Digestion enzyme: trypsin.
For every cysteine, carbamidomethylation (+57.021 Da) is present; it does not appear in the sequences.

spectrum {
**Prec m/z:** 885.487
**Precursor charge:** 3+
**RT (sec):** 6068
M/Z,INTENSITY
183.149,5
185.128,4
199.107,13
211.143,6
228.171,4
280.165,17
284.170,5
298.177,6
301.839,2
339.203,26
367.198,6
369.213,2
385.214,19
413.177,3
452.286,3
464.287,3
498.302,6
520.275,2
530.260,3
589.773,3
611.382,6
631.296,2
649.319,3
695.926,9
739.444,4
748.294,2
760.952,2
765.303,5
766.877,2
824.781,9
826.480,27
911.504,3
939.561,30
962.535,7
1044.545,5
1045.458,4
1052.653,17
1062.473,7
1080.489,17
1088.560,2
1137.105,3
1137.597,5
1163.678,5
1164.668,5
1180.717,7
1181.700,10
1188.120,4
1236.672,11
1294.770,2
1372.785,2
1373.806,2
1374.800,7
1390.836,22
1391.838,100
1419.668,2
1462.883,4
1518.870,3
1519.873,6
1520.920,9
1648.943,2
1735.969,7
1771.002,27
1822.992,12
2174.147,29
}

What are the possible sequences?
AIPTVSYTSSEGAPLQILSQLLTHK, 98%

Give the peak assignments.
[(939.561, "y8+"), (826.480, "y7+"), (339.203, "internal PLQ"), (1390.836, "y12+"), (385.214, "y3+"), (1052.653, "y9+"), (280.165, "internal PTV-H2O"), (695.926, "y12++"), (1180.717, "y10+"), (498.302, "y4+"), (611.382, "y5+"), (298.177, "internal PTV"), (1519.873, "y14+ isotope"), (284.170, "y2+"), (1163.678, "y10-NH3+"), (739.444, "y6+"), (185.128, "b2+"), (1518.870, "y14+"), (464.287, "b5-H2O+"), (911.504, "y17++"), (649.319, "internal PTVSYT"), (452.286, "internal PLQI"), (1373.806, "y12-NH3+")]

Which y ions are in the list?
y2, y3, y4, y5, y6, y7, y8, y9, y10, y12, y14 and y17.